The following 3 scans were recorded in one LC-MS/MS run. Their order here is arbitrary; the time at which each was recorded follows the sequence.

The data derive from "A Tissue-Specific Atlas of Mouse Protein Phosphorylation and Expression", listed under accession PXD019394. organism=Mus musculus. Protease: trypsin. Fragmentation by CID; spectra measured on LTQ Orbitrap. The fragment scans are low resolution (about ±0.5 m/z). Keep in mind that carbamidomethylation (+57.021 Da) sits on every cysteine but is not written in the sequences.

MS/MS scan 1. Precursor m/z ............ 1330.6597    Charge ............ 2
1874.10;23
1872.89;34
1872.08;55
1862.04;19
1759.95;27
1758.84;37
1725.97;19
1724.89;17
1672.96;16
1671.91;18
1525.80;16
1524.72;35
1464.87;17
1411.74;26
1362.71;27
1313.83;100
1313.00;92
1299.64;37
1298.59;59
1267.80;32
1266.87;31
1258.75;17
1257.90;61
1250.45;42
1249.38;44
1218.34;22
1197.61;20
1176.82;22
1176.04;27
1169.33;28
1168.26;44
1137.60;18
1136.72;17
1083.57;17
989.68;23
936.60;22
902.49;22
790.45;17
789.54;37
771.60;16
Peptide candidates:
  KPVEGYDISFLITNFHTEQMYK 0.99
Ion assignments:
  1257.90 b21^2 or y21-H2O^2
  1298.59 y10
  1872.08 y15
  1758.84 y14
  1299.64 y10 isotope
  789.54 b7
  1524.72 y12
  1872.89 y15 isotope
  1266.87 y21^2
  1759.95 y14 isotope
  1176.04 b20^2
  1362.71 b12
  1411.74 y11
  989.68 b9
  1218.34 y20^2
  936.60 y7 or y15^2
  902.49 b8
  1197.61 y9
  1862.04 b16
  1725.97 b15 isotope
  1671.91 y13
  1083.57 y8
  1724.89 b15
  1136.72 b10
  790.45 b7 isotope
  1672.96 y13 isotope
  1525.80 y12 isotope
Eluted at 73.6 min

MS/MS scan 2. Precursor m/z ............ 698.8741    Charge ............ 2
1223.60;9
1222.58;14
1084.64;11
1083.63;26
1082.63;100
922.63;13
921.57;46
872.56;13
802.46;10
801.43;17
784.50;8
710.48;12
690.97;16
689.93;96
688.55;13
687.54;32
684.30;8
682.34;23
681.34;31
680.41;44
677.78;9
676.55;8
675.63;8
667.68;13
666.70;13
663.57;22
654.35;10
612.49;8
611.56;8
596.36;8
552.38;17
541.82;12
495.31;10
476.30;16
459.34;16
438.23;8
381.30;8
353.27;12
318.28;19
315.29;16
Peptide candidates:
  ASRPIANPNPGFR 0.99
Ion assignments:
  1082.63 y10
  689.93 p-H2O^2
  921.57 b9
  687.54 y6
  1083.63 y10 isotope
  663.57 y12^2
  801.43 y7
  476.30 y4
  315.29 b3
  459.34 y4-NH3
  1222.58 b12
  872.56 y8
  688.55 y6 isotope
  922.63 b9 isotope
  541.82 y10^2
  710.48 b7
  802.46 y7 isotope
  1223.60 b12 isotope
  596.36 b6
  784.50 y7-NH3
Eluted at 32.3 min

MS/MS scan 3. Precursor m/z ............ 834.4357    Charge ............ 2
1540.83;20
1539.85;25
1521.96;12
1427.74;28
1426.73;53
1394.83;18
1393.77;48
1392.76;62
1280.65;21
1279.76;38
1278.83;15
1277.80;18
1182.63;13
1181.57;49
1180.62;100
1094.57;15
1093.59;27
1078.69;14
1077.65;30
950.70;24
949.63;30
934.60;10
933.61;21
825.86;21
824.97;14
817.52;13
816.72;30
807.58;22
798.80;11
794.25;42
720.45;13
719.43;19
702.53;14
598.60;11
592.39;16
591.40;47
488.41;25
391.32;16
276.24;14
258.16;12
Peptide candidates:
  KLFVSCTIQSIDEK 0.99
Ion assignments:
  1180.62 y10
  1392.76 b12
  1426.73 y12
  1181.57 y10 isotope
  1393.77 b12 isotope
  591.40 y5
  1279.76 y11
  1077.65 b9
  949.63 b8
  1427.74 y12 isotope
  1093.59 y9
  1539.85 y13
  488.41 b4
  933.61 y8
  1280.65 y11 isotope
  1540.83 y13 isotope
  719.43 y6
  1277.80 b11
  592.39 y5 isotope
  391.32 y3
  1094.57 y9 isotope
  1278.83 b11 isotope
  276.24 y2
  1078.69 b9 isotope
  1521.96 b13
  258.16 y2-H2O
  934.60 y8 isotope
Eluted at 51.0 min